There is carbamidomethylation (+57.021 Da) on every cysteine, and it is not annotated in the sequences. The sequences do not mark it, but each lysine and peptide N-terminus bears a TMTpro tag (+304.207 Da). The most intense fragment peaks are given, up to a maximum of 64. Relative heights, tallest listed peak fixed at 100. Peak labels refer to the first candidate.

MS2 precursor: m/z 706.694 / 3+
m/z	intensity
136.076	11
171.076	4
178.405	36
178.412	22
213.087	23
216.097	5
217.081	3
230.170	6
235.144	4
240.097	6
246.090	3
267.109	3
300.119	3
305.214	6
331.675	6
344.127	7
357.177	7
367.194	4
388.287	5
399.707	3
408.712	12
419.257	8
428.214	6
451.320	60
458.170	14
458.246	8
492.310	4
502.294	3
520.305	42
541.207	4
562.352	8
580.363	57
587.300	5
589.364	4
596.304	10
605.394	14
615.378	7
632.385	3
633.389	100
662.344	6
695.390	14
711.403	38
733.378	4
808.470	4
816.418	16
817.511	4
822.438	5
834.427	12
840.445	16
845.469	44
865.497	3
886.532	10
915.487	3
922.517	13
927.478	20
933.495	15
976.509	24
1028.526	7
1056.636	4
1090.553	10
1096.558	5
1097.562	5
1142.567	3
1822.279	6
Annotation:
ion	m/z
internal-PD	213.087
internal-NT	216.097
internal-SE	217.081
internal-MN	246.090
intact tag	305.214
internal-PDM	344.127
b1	419.257
y1	451.320
internal-PDMN	458.170
a2	492.310
b2-H2O	502.294
b2	520.305
y2-H2O	562.352
y2	580.363
a3	605.394
b3-H2O	615.378
b3	633.389
y3	711.403
y4-H2O	822.438
y4	840.445
b5	845.469
y5	927.478
b6	976.509
y6	1028.526
b7	1090.553
y7	1142.567
Best hit: NTLPDMNTSEMEK
Confidence: 99%
Formula: C76[13C]14H150N18[15N]4O31S2; Calculated monoisotopic mass: 2117.0630 Da; Cleavages seen: 11 of 12; Source protein: TBC1 domain family member 4 (TBC1D4, O60343); Location: 1146-1158; Species: Homo sapiens; Measured neutral mass: 2117.060 Da; Residues the ladder does not order: P4-D5
Likely also present: NQDATVYVGGLDEK, 3+, precursor 706.38. Ions: b3 662.344, y3 695.390, b4 733.378, y4 808.470, b5 834.427, y5 865.497, y6 922.517, b6 933.495, b7 1096.558

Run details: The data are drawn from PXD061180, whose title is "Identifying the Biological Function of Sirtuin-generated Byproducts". Organism of origin: Homo sapiens. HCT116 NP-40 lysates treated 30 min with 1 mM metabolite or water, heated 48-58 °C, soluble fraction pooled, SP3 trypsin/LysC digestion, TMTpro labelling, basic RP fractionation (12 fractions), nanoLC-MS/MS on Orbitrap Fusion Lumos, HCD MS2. Experimental condition: strain: HCT116; material: cell lysate; extract: soluble fraction after 48-58 °C heat gradient; multiplexed treatments: water control, O-acetyl-ADP-ribose, ADP-ribose, nicotinamide, NAD, AMP (1 mM each). The protease here was trypsin. Spectra were recorded on Orbitrap Fusion Lumos using HCD fragmentation.